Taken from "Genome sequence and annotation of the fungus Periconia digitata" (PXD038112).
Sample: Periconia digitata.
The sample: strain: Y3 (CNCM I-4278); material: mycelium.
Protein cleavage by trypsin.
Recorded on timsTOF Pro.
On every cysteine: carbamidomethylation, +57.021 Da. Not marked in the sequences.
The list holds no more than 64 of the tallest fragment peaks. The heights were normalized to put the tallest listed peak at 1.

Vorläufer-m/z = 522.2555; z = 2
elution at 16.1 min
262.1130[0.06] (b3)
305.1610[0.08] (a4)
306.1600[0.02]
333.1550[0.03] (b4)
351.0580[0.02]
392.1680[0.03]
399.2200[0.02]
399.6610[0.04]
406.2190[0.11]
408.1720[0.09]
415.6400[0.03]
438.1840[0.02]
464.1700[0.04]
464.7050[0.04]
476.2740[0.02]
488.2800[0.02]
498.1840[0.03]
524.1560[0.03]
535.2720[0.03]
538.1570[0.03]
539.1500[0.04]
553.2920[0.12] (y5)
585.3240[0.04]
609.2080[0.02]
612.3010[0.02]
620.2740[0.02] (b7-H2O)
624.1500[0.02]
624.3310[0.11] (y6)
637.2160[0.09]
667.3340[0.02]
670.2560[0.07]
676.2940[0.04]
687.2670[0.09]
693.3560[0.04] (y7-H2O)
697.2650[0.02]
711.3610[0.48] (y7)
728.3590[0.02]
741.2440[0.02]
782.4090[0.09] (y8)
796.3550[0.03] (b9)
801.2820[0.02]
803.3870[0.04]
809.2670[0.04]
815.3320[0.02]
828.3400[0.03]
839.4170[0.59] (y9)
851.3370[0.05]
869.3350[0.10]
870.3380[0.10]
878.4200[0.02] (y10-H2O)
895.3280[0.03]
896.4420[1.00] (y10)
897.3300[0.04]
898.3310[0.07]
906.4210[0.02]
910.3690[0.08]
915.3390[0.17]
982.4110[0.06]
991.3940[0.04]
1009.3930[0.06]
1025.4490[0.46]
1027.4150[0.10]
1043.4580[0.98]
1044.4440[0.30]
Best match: FGGASAFTGTK
Confidence: high, 99%
Modified residues: none; Molecular formula: C47H70N12O15; Mass error: -11.4 ppm; Explained intensity: 41%; Bond coverage: 7 of 10; Source protein: Actin binding protein (PDIGIT_LOCUS5228, A0A9W4XHU7); Protein positions: 371-381; Measured neutral mass: 1042.496 Da